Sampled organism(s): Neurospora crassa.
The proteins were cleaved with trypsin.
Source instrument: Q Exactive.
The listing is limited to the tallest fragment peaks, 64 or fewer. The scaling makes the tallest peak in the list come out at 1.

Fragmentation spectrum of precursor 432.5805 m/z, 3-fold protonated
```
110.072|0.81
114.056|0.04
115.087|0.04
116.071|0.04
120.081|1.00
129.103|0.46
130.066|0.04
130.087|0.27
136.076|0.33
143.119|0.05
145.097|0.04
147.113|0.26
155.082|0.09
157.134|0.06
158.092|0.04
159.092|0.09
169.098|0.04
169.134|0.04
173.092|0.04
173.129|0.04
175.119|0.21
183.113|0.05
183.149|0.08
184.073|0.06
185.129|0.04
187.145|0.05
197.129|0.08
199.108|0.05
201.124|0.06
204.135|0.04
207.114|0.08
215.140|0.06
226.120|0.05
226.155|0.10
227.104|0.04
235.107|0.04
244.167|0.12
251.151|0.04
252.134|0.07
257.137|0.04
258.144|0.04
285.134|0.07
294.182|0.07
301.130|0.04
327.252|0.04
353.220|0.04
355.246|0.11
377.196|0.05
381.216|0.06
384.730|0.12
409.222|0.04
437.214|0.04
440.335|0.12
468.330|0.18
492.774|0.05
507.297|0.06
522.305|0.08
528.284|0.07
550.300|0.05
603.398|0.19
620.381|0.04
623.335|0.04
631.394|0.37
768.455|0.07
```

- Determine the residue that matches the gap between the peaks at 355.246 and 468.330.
  Gap: 113.084 | Match: leucine or isoleucine (L/I) | Residue mass: 113.084

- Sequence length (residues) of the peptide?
  10 residues.

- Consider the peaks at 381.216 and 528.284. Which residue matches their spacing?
  Taking the difference yields 147.068, in agreement with phenylalanine (F), residue mass 147.068.

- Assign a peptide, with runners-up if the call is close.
  1. RVVLYHFSFK (almost certain)

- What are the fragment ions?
  y1+ 147.113, y2+ 294.182, y3+ 381.216, y4+ 528.284, b3+ 355.246, b4+ 468.330, b5+ 631.394, b6+ 768.455, b6++ 384.730, y1-H2O+ 129.103, y1-NH3+ 130.087, b2-NH3++ 120.081, b4-NH3++ 226.155, b8-H2O++ 492.774, a3+ 327.252, a4+ 440.335, a5+ 603.398, int FS-CO 207.114, int FS 235.107, int HF 285.134, int YH 301.130, imm H 110.072, imm Y 136.076

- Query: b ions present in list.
  b3, b4, b5 and b6.